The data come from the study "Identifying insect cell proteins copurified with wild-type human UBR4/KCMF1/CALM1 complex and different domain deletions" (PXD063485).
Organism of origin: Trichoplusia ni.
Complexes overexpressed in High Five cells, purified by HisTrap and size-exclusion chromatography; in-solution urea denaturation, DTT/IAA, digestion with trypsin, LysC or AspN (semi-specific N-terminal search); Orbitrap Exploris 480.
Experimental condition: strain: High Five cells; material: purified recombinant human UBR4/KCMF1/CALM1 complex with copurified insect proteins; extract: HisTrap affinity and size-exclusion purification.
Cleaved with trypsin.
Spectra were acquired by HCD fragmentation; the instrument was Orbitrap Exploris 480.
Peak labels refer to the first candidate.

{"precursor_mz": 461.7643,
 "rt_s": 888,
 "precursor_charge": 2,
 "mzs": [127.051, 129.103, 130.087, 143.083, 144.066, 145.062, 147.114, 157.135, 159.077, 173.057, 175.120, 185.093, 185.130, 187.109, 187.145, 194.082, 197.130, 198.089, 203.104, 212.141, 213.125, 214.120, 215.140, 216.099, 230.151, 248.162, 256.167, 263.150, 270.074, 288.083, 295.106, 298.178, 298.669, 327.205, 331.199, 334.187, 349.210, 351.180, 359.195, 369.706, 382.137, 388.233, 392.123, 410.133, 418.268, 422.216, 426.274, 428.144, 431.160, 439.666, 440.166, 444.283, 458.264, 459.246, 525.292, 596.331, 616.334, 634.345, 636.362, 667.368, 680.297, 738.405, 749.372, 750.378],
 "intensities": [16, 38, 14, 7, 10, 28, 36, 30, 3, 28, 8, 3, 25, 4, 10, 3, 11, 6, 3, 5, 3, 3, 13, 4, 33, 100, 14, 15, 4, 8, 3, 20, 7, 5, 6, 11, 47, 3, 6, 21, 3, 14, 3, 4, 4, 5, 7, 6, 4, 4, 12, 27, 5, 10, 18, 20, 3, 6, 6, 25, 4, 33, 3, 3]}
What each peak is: y1+ at 175.120, y4+ at 388.233, y5+ at 525.292, y5++ at 263.150, y6+ at 596.331, y6++ at 298.669, y7+ at 667.368, y7++ at 334.187, y8+ at 738.405, y8++ at 369.706, b2+ at 185.130, b3+ at 256.167, b4+ at 327.205, a2+ at 157.135, internal-AAA at 214.120, internal-AAAH at 351.180
Plausible peptides:
- ALAAAHAAAR	99%
Monoisotopic mass: 921.5144 Da
Error: -0.4 ppm
Share of listed intensity explained: 30%
Observed mass: 921.514 Da